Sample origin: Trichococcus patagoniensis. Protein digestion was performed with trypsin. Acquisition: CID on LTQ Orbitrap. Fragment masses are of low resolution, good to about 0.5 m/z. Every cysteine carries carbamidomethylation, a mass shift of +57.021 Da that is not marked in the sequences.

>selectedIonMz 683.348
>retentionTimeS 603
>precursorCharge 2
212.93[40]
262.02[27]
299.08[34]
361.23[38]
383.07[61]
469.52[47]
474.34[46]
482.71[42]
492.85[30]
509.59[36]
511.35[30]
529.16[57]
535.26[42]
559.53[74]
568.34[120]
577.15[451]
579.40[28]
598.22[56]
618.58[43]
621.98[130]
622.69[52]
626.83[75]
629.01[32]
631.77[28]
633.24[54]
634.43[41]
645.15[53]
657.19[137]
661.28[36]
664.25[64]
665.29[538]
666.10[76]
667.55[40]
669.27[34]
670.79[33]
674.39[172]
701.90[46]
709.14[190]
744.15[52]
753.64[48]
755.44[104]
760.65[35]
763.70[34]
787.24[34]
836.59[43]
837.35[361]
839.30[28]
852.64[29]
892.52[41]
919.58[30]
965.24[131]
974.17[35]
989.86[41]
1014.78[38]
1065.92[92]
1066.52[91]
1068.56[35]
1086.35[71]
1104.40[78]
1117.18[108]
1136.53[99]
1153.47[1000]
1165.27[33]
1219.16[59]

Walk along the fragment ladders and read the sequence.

The precursor, m/z 683.348 with charge state 2+, has neutral mass 1364.681 Da.

The y-ion series, read from the C-terminus, with a start of 19.018 (water plus a proton):
y2 262.02: +243.00 = a gap that may be D + K/Q, or E + N, or G + W, or R + S (this step gives no order)
y3 361.23: +99.21 = V
y5 535.26: +174.03 = maybe S + S
y6 621.98: +86.72 = S
y7 709.14: +87.16 = S
y8 837.35: +128.21 = K/Q
y9 965.24: +127.89 = K/Q
y10 1066.52: +101.28 = T
y11 1153.47: +86.95 = S
Gap between the last y ion and the whole peptide (MH+): 212.22 = a gap that may be D + P, or L/I + V (this step gives no order)

b series, reading in from the N-terminus, initial value a proton (1.007):
b2 212.93: +211.92 = a gap that may be D + P, or L/I + V (this step gives no order)
b? 529.16: +316.23 = a gap that may be C(+57.02) + R (this step gives no order)
b? 657.19: +128.03 = K/Q
b? 744.15: +86.96 = S
b? 1104.40: +360.25 = unidentified residues
From the last b ion to the whole peptide (MH+, less water): 243.28 = a gap that may be D + K/Q, or E + N, or G + W, or R + S (this step gives no order)

That gives {211.92}ST(K/Q)(K/Q)SS{174.03}V{243.00}; these steps do not settle the rest.

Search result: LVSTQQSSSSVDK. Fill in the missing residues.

211.92 Da is LV, whose residues add up to 212.152.
174.03 Da is SS, whose residues add up to 174.064.
243.00 Da is DK, whose residues add up to 243.122.
Calculated mass 1364.678 Da; observed 1364.681 Da.

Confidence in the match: 0.99
Interpreted peaks:
1153.47,y11+
577.15,y11++
837.35,y8+
709.14,y7+
674.39,prec-H2O++
657.19,b6+
965.24,y9+
621.98,y6+
568.34,y11-H2O++
1136.53,y11-NH3+
1066.52,y10+
1104.40,b11+
1086.35,b11-H2O+
383.07,b4-H2O+
529.16,b5+
744.15,b7+
535.26,y5+
212.93,b2+
361.23,y3+
262.02,y2+